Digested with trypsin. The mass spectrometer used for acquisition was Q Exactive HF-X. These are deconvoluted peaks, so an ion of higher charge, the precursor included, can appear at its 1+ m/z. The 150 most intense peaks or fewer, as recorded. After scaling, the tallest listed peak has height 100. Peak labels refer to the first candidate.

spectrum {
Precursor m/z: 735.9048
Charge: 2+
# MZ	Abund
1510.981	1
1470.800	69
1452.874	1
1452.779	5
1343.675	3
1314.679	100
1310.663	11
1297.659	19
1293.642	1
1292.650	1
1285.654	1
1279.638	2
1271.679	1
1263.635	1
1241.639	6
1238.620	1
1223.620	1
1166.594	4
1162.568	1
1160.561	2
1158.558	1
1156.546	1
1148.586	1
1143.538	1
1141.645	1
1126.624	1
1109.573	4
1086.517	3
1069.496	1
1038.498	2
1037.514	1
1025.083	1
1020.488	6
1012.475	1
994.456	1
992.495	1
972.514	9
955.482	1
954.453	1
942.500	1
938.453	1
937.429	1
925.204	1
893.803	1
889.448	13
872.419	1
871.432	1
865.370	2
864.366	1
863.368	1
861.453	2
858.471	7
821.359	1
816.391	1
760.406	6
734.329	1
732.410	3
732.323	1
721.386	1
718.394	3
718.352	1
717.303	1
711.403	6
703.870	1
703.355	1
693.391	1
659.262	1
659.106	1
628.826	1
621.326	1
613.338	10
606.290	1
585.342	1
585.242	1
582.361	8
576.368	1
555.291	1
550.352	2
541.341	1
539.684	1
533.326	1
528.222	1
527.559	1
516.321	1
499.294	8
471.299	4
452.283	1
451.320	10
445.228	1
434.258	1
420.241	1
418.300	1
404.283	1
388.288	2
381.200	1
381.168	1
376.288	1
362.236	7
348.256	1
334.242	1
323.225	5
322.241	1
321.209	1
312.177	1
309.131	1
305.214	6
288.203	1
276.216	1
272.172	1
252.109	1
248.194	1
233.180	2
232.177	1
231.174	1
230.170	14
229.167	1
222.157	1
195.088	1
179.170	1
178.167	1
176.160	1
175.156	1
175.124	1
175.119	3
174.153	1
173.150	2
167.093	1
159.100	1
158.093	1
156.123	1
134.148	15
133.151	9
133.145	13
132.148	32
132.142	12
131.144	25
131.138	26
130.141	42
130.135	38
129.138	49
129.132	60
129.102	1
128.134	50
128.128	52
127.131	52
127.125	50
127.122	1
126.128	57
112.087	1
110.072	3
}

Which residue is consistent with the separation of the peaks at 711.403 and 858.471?
It works out to 147.068, which fits phenylalanine (F) (residue mass 147.068).

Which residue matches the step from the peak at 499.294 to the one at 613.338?
Observed 114.044, residue mass 114.043, matched to asparagine (N).

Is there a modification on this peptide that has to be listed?
Reportable modification: yes; a TMTpro tag on the N-terminus and a TMTpro tag on K7.

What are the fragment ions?
mz,ion
451.320,y1
582.361,y2
711.403,y3
858.471,y4
972.514,y5
1109.573,y6
555.291,y6++
362.236,b1
499.294,b2
613.338,b3
760.406,b4
889.448,b5
445.228,b5++
1020.488,b6
693.391,y3-H2O
955.482,y5-NH3
871.432,b5-H2O
872.419,b5-NH3
334.242,a1
471.299,a2
585.342,a3
732.410,a4
861.453,a5
992.495,a6
1470.800,parent
528.222,internal-HNFE
110.072,Imm-H
305.214,intact tag
126.128,reporter
127.122,reporter
127.125,reporter
127.131,reporter
128.128,reporter
128.134,reporter
129.132,reporter
129.138,reporter
130.135,reporter
130.141,reporter
131.138,reporter
131.144,reporter
132.142,reporter
132.148,reporter
133.145,reporter
133.151,reporter
134.148,reporter

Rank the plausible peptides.
* [TMTpro]-GHNFEMK[TMTpro]	99%

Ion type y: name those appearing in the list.
y1, y2, y3, y4, y5 and y6.